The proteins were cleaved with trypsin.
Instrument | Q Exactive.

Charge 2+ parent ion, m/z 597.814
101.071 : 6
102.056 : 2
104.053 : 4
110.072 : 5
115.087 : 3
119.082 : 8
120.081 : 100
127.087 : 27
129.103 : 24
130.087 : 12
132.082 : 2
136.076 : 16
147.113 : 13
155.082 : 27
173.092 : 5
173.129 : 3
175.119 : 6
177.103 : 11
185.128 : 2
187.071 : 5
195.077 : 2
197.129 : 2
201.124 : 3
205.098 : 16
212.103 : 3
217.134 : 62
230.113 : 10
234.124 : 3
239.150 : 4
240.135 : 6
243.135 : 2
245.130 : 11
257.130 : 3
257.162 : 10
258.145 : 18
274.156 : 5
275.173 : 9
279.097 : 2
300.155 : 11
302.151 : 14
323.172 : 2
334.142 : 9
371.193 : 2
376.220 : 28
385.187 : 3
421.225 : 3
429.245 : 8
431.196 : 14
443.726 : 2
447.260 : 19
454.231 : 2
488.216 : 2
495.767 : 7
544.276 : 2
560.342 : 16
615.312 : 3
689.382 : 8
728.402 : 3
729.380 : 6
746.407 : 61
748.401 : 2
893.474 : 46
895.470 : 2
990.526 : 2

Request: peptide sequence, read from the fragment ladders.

Precursor (2+) at m/z 597.814: neutral mass 1193.613 Da.

For the y series, read from the C-terminus and start from water plus a proton (19.018):
y1 147.113: +128.095 = K
y2 275.173: +128.060 = Q
y3 376.220: +101.047 = T
y4 447.260: +71.040 = A
y5 560.342: +113.082 = L/I
y6 689.382: +129.040 = E
y7 746.407: +57.025 = G
y8 893.474: +147.067 = F
y9 990.526: +97.052 = P
Going from the last y ion to the whole peptide (MH+): 204.09 = possibly F + G

Here is the b series, read from the N-terminus and starting from a proton (1.007):
b2 205.098: +204.091 = possibly F + G
b3 302.151: +97.053 = P

Reading, N- to C-terminus: [gap 204.091]PFGELATQK (unresolved stretches are given as masses). Each L may be isoleucine.

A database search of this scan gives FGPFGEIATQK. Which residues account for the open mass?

FG weighs 204.090, for the gap of 204.091.
The whole peptide comes to 1193.608 Da, against 1193.613 measured.

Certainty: 0.99
What each peak is: 147.113 y1 +K, 275.173 y2 +Q, 376.220 y3 +T, 447.260 y4 +A, 560.342 y5 +I, 689.382 y6 +E, 746.407 y7 +G, 893.474 y8 +F, 990.526 y9 +P, 495.767 y9^2, 205.098 b2 +FG, 302.151 b3 +P, 129.103 y1-H2O, 130.087 y1-NH3, 257.162 y2-H2O, 258.145 y2-NH3, 429.245 y4-H2O, 728.402 y7-H2O, 729.380 y7-NH3, 177.103 a2, 274.156 a3, 127.087 GP-CO internal, 155.082 GP internal, 173.092 AT internal, 185.128 IA internal, 187.071 GE internal, 212.103 TQ-H2O internal, 217.134 PF-CO internal, 230.113 TQ internal, 243.135 EI internal, 245.130 PF internal, 300.155 GEI internal, 334.142 FGE internal, 371.193 GEIA internal, 431.196 PFGE internal, 544.276 PFGEI internal, 615.312 PFGEIA internal, 101.071 imm Q, 102.056 imm E, 120.081 imm F